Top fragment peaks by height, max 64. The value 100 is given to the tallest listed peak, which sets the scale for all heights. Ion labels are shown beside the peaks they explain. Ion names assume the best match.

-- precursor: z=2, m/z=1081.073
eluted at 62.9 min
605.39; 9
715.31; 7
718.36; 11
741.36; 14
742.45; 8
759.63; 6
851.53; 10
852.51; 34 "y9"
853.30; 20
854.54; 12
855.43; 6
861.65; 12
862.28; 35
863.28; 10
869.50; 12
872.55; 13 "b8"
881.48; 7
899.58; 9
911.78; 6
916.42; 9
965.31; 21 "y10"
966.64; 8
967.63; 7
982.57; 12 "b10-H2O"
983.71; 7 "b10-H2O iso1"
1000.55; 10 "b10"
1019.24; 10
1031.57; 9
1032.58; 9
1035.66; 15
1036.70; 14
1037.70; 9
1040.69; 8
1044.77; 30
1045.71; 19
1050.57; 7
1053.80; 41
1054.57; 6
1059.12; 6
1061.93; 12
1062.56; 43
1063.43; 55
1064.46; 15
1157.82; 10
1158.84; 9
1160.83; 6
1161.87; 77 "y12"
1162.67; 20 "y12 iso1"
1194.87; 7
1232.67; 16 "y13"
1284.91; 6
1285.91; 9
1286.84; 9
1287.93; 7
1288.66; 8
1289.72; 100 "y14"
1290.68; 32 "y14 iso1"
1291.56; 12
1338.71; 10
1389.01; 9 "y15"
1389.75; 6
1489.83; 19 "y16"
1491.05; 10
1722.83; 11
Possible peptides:
1) IMDQAITVGAPVIGLNDSGGAR(+6.02) (prob. 90%)
Molecular formula: C85[13C]6H155N27O31S
Intensity explained: 36%
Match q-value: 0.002
Order taken from the database: I1-I6, P11-V12, G14-R22

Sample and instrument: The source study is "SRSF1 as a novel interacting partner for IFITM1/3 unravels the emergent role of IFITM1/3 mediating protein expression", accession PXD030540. The sample is from Homo sapiens. Sample details: strain: SiHa; material: cell lysate streptavidin pull-down eluate; time: 24 h after transfection; extract: streptavidin affinity purification; silac mix: SBP-IFITM1 pull-down vs SBP-empty vector pull-down. The proteins underwent trypsin digestion. Fragmentation was carried out by CID, with LTQ Orbitrap Elite as the instrument. Fragment tolerance: 0.5 m/z.